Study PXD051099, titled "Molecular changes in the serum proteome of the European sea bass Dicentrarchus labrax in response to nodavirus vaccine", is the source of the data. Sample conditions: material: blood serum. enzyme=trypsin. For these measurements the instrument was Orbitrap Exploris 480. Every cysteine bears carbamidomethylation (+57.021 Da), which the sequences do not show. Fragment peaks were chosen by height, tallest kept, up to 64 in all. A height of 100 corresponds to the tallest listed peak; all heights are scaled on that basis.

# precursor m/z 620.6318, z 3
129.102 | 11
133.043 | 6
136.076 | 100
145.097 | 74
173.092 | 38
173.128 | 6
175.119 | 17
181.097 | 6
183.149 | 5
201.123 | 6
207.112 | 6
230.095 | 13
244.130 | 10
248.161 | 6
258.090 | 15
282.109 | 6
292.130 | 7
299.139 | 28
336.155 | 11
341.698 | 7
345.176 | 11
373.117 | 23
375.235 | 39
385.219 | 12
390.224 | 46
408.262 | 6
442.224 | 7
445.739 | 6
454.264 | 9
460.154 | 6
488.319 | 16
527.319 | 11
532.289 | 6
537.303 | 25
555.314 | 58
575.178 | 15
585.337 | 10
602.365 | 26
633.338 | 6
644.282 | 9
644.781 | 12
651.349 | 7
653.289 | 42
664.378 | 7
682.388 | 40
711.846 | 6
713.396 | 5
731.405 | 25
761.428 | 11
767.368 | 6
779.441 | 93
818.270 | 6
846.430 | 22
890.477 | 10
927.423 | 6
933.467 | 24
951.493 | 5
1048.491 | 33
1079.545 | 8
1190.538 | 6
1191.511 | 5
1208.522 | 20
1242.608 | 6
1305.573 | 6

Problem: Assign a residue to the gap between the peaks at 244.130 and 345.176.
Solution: The gap comes to 101.046. The residue that fits is threonine (T), residue mass 101.048.

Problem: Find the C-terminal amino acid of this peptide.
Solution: R = arginine.

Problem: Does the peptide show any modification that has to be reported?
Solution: No, none to report.

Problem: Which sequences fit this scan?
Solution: KDTPLPCDSDENISIR (confident, 99%)

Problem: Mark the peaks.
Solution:
ion	m/z
imm(C(cam))	133.04
b3 2+	173.09
internal IS-CO	173.13
y1	175.12
internal IS	201.12
internal PC-CO	230.10
b2	244.13
internal PC	258.09
b3	345.18
internal PCD	373.12
y3	375.24
y4	488.32
a5	527.32
b5-H2O	537.30
b5	555.31
internal PCDSD	575.18
y5-NH3	585.34
y5	602.37
y11-H2O 2+	644.28
y11-NH3 2+	644.78
y11 2+	653.29
y6-H2O	713.40
y6	731.41
y7	846.43
b8	927.42
y8	933.47
y9	1048.49
y10	1208.52
y11	1305.57

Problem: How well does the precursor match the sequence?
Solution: Expected m/z 620.6316; deviation +0.3 ppm.

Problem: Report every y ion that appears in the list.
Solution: y1, y3, y4, y5, y6, y7, y8, y9, y10 and y11.

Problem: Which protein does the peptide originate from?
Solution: Alpha-2-macroglobulin (LOC127362163, A0A8P4KEH9), residues 477 to 492 (other genes whose proteins hold it: 9).